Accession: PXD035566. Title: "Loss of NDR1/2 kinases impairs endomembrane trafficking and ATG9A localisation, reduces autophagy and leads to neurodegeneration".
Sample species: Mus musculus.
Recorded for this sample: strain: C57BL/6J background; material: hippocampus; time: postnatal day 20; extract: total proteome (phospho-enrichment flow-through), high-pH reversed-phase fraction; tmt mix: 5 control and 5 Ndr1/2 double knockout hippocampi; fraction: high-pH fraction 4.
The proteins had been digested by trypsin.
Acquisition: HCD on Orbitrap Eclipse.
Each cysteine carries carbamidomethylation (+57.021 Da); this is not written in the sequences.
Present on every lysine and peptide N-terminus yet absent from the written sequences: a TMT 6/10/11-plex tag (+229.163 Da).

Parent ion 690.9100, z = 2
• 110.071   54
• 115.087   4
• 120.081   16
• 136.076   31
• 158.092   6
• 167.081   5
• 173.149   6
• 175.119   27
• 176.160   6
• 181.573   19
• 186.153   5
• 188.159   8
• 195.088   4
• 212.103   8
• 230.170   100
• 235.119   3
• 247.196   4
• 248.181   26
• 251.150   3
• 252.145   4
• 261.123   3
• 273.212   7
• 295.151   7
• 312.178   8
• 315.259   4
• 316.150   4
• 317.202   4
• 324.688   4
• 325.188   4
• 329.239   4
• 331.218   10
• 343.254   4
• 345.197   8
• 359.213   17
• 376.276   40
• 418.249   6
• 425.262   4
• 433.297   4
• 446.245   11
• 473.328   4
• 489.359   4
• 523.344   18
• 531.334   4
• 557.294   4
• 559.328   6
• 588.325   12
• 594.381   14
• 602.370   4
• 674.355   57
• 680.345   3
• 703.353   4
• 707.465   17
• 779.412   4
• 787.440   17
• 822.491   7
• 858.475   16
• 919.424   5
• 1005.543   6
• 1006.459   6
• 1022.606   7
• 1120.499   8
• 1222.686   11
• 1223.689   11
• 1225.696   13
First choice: ESLDLAFK
Confidence in the match: secure
PTMs: only the fixed ones
Theoretical neutral mass: 1379.8066 Da
Precursor error: -0.8 ppm
Explained intensity: 50%
Neutral mass: 1379.805 Da
Residues whose order the peaks leave open: none
What each peak is: {"230.170": "whole tag", "674.355": "b_4+", "376.276": "y_1+", "523.344": "y_2+", "787.440": "b_5+", "359.213": "b_1+", "707.465": "y_4+", "858.475": "b_6+", "120.081": "F immonium", "594.381": "y_3+", "446.245": "b_2+", "331.218": "a_1+", "1022.606": "y_7+", "822.491": "y_5+", "559.328": "b_3+", "418.249": "a_2+", "1005.543": "b_7+", "531.334": "a_3+", "316.150": "internal SLD"}